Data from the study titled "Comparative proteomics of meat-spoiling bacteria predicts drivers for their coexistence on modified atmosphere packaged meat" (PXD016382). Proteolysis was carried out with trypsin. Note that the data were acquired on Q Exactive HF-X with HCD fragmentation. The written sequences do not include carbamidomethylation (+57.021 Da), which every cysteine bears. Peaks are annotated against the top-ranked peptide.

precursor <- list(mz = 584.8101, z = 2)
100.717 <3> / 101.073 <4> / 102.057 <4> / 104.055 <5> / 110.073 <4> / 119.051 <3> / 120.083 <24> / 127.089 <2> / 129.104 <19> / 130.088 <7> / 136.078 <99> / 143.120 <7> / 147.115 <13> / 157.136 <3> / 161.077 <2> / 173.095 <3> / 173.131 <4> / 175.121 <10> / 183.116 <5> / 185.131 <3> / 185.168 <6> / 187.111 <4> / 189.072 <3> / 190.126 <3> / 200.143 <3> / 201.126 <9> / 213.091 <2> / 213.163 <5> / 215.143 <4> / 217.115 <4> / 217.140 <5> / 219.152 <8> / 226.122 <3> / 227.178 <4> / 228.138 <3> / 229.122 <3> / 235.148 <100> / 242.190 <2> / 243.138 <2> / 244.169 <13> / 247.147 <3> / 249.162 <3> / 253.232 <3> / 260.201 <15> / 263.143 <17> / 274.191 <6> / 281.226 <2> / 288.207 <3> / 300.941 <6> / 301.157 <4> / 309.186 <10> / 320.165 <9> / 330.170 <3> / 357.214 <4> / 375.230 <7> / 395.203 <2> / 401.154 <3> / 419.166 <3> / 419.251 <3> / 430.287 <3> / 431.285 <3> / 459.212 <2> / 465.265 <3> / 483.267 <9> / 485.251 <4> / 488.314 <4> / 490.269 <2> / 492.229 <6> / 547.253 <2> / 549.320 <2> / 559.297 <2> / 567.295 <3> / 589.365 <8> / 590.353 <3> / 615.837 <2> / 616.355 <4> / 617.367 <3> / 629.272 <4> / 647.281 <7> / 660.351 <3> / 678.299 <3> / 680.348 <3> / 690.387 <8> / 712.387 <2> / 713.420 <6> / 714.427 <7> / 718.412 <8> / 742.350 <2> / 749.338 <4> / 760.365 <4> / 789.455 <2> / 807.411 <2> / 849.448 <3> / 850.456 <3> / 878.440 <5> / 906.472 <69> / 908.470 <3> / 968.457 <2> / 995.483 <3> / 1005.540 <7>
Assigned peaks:
- 147.12: y1+ +K
- 260.20: y2+ +I
- 375.23: y3+ +D
- 488.31: y4+ +L
- 589.37: y5+ +T
- 718.41: y6+ +E
- 849.45: y7+ +M
- 906.47: y8+ +G
- 1005.54: y9+ +V
- 263.14: b2+ +YV
- 320.17: b3+ +G
- 129.10: y1-H2O+
- 130.09: y1-NH3+
- 242.19: y2-H2O+
- 235.15: a2+
- 161.08: int(GM-CO)
- 189.07: int(GM)
- 201.13: int(LD-CO)
- 215.14: int(TL)
- 229.12: int(LD)
- 330.17: int(TLD)
- 419.17: int(GMET)
- 459.21: int(ETLD)
- 102.06: imm. E
- 104.06: imm. M
- 136.08: imm. Y
- 850.46: y7+ iso1
Putative IDs:
1) YVGMETLDIK (confident)
Elemental formula: C52H85N11O17S; Precursor error: +18.0 ppm; Intensity explained: 58%; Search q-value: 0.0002; Source protein: Transcription-repair-coupling factor (mfd, A0A2X0SDE7); Protein positions: 517-526